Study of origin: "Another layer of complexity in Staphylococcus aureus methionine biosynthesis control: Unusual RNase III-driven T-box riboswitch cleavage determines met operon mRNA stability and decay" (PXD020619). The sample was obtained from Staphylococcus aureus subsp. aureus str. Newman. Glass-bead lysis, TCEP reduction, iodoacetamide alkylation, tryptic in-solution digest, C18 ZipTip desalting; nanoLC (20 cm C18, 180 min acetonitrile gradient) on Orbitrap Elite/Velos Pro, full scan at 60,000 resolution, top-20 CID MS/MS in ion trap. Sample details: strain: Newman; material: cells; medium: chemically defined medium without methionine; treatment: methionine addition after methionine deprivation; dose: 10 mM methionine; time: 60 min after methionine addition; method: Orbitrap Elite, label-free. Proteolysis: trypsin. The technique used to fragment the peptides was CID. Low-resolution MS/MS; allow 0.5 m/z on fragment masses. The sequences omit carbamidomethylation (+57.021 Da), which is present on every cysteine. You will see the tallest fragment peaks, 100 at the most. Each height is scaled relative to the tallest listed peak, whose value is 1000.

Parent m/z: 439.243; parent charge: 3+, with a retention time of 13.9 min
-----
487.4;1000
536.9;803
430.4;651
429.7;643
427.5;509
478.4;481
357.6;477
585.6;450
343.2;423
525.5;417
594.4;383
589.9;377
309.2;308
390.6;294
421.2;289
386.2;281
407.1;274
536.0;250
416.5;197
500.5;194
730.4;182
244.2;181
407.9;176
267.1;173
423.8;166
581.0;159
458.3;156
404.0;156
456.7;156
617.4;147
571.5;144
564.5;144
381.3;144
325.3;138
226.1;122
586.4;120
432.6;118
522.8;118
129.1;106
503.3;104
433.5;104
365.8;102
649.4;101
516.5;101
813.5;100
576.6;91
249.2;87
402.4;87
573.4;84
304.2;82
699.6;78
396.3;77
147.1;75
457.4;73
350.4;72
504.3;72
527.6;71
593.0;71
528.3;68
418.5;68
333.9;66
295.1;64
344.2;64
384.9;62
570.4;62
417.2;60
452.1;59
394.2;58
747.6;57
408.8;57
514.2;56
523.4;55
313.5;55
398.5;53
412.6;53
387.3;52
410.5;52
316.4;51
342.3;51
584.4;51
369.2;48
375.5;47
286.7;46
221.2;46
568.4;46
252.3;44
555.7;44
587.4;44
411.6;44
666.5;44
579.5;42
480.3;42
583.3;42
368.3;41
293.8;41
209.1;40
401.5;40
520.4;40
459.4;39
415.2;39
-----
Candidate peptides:
1. HEHVNLKDVPK	high
PTMs: none; Formula: C58H94N18O17; Calculated mass: 1314.7044 Da; Bonds covered: 10 of 10; Protein match: Penicillin binding protein 2 (pbpB, A0A0H3KCS5); Position in protein: 94-104; Protein's organism: Staphylococcus aureus; Precursor neutral mass: 1314.707 Da; Stretches of unproven order: none
Peak labels: 129.1 y1-H2O+, 147.1 y1+, 226.1 y2-H2O+, 244.2 y2+, 249.2 b2-H2O+, 267.1 b2+, 309.2 b5++, 325.3 y3-H2O+ or b8+++, 343.2 y3+, 365.8 b6++, 386.2 b3-H2O+, 387.3 b3-H2O+ iso1, 404.0 b3+, 429.7 b7++, 456.7 y8++, 458.3 y4+, 459.4 y4+ iso1, 478.4 b8-H2O++, 487.4 b8++, 503.3 b4+, 525.5 y9++, 536.9 b9++, 585.6 b10++, 589.9 y10++, 617.4 b5+, 699.6 y6+, 730.4 b6+, 813.5 y7+